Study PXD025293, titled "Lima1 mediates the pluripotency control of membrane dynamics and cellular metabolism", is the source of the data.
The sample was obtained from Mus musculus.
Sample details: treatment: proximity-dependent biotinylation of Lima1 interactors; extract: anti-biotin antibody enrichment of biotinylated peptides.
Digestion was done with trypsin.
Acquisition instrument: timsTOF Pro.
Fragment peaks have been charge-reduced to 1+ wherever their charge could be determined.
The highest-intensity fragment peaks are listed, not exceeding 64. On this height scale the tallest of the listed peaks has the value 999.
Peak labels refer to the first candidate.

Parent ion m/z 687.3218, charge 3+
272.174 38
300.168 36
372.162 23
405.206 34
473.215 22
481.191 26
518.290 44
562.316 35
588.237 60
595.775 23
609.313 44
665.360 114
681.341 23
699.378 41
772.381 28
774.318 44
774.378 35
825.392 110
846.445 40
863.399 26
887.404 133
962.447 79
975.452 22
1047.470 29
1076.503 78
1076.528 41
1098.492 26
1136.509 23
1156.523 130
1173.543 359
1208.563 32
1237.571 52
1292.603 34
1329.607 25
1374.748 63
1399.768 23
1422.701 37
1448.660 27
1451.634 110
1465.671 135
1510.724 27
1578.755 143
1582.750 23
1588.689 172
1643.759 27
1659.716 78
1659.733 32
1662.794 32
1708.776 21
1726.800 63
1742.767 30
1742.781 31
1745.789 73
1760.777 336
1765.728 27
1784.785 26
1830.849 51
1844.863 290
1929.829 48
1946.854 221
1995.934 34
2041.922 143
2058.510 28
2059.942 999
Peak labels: 405.206: y3 +ETR; 518.290: y4 +I; 665.360: y5 +F; 825.392: y6 +C(cam); 962.447: y7 +H; 1076.503: y8 +N; 1173.543: y9 +P; 1451.634: y11 +YD; 1588.689: y12 +H; 1659.733: y13 +A; 1760.777: y14 +T; 1946.854: y15 +W; 300.168: b2 +IW; 609.313: b5 +TAH; 772.381: b6 +Y; 887.404: b7 +D; 1098.492: b9 +PN; 1784.785: b14; 473.215: y7-NH3^2; 1156.523: y9-NH3; 1742.767: y14-H2O; 1929.829: y15-NH3; 272.174: a2; 2059.942: prec
Hits:
* IWTAHYDPNHC(cam)FIETR | 99%
PTMs: carbamidomethylation on C11
Elemental formula: C93H130N26O26S
Monoisotopic mass: 2058.9370 Da
Precursor mass error: +3.2 ppm
Intensity explained: 62%
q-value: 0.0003
Protein: Alpha-1,3/1,6-mannosyltransferase ALG2 (Alg2, Q9DBE8)
Order not shown by the fragments: T15-R16